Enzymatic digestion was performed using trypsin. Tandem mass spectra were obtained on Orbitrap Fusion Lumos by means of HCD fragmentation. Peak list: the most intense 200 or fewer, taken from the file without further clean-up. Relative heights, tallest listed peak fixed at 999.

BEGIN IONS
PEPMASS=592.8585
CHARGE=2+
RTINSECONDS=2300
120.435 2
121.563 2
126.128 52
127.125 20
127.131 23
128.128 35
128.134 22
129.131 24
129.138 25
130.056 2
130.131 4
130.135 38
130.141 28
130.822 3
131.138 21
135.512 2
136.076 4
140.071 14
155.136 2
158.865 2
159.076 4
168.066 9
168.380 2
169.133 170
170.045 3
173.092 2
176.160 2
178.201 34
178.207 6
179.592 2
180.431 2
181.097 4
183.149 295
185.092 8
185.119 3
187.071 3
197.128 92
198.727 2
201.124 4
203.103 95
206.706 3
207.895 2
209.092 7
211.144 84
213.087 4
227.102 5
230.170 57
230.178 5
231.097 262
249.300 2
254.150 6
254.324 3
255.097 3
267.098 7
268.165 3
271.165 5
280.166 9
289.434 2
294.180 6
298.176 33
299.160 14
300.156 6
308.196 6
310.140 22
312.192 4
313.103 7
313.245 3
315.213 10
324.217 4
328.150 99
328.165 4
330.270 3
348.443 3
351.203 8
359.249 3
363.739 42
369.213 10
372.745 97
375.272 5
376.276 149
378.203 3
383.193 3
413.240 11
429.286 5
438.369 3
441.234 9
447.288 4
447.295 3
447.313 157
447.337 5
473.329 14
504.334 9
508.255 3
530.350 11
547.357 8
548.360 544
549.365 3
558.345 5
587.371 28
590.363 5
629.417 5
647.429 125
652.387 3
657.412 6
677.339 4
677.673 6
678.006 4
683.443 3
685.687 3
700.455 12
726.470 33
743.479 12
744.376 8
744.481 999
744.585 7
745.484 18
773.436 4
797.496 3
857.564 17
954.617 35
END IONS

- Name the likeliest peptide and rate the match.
  TEPIPVTAK[TMT6plex] (confidence 0.99)

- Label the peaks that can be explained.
  376.28 is y(1), 447.31 is y(2), 548.36 is y(3), 647.43 is y(4), 324.22 is y(4)^2, 744.48 is y(5), 372.75 is y(5)^2, 857.56 is y(6), 429.29 is y(6)^2, 954.62 is y(7), 231.10 is b(2), 328.15 is b(3), 441.23 is b(4), 359.25 is y(1)-NH3, 530.35 is y(3)-H2O, 629.42 is y(4)-H2O, 315.21 is y(4)-H2O^2, 726.47 is y(5)-H2O, 363.74 is y(5)-H2O^2, 213.09 is b(2)-H2O, 310.14 is b(3)-H2O, 203.10 is a(2), 300.16 is a(3), 413.24 is a(4), 169.13 is int(PV-CO), 173.09 is int(TA), 183.15 is int(PI-CO), 197.13 is int(PV), 201.12 is int(VT), 209.09 is int(EP-H2O), 211.14 is int(PI), 227.10 is int(EP), 280.17 is int(PVT-H2O), 298.18 is int(PVT), 308.20 is int(PIP), 369.21 is int(PVTA), 230.17 is whole tag, 126.13 is tag reporter, 127.13 is tag reporter, 127.13 is tag reporter, 128.13 is tag reporter, 128.13 is tag reporter, 129.13 is tag reporter, 129.14 is tag reporter, 130.13 is tag reporter, 130.14 is tag reporter, 130.14 is tag reporter, 131.14 is tag reporter, 549.37 is y(3) iso1, 745.48 is y(5) iso1

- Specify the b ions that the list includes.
  b2, b3 and b4.